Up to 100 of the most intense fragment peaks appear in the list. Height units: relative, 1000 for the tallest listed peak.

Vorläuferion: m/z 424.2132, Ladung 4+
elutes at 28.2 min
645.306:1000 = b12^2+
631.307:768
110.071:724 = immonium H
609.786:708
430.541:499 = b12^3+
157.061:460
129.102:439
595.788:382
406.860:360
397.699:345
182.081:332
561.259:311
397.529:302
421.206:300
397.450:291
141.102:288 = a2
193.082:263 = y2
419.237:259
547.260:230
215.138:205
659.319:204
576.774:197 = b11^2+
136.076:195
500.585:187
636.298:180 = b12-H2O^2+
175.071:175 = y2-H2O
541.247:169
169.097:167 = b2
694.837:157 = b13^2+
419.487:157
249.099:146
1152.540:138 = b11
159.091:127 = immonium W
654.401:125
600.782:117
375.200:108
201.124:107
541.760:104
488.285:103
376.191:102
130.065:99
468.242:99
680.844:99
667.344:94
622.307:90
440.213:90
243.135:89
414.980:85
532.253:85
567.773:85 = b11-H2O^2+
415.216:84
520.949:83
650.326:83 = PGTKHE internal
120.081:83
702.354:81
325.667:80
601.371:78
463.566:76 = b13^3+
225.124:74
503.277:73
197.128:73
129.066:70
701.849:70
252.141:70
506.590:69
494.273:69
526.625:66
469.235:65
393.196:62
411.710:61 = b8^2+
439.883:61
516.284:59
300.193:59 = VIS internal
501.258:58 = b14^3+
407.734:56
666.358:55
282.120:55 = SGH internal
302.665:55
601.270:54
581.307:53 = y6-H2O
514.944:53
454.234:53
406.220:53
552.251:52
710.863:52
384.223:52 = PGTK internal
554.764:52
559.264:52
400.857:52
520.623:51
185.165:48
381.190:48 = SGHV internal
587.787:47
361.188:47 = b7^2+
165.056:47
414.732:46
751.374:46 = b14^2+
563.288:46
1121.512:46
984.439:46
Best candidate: APGTKHETWSGHVISS
Assignment confidence: fairly confident
Mass error: +1.0 ppm
Explained intensity: 30%
Cleavages seen: 7 of 15
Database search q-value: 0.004
From protein: Calcium-regulated heat-stable protein 1 (CARHSP1, Q9Y2V2)
Species: Homo sapiens

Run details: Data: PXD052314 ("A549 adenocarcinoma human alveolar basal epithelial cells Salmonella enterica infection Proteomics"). Species in the dataset: Escherichia coli and Homo sapiens. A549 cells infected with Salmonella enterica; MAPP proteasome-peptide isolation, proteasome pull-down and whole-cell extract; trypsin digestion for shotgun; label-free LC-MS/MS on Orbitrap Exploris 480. Conditions of this sample: strain: A549; material: cells. The samples were not digested with a protease. Precursors were fragmented using HCD; instrument: Orbitrap Exploris 480.